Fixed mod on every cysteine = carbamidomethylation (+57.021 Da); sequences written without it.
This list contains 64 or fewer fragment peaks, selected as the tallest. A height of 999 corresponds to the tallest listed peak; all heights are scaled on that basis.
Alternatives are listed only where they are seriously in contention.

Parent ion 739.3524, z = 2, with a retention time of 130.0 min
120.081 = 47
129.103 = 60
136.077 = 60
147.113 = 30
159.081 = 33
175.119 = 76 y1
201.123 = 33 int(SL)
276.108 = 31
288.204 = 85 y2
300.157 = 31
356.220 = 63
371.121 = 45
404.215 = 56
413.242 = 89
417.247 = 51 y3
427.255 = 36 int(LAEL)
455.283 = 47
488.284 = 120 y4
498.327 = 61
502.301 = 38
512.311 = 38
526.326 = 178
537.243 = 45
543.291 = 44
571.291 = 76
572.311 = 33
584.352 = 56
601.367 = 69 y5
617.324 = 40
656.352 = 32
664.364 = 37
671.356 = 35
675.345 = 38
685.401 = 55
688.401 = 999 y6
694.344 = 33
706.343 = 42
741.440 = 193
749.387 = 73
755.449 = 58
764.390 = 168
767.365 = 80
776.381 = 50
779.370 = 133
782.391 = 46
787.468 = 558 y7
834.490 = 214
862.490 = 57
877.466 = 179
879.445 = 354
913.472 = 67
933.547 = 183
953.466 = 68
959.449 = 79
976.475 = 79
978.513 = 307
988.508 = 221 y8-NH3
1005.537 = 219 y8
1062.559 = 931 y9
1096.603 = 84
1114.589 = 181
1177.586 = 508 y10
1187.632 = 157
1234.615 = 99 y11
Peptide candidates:
  AGDGDGW(diox)VSLAELR | 0.90
PTMs: dioxidation on W7; Precursor error: +3.9 ppm; Backbone bonds with an ion: 11 of 13; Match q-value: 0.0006; Source protein: Reticulocalbin-3 (RCN3, Q96D15); Taxon: Homo sapiens

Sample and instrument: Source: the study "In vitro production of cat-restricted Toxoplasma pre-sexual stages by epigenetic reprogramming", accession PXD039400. The study's record names Homo sapiens and Toxoplasma gondii RH. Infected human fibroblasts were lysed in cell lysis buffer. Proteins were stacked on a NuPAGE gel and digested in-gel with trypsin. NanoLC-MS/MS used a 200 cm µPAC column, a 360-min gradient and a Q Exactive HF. Digestion enzyme: trypsin. Instrument used: Q Exactive HF.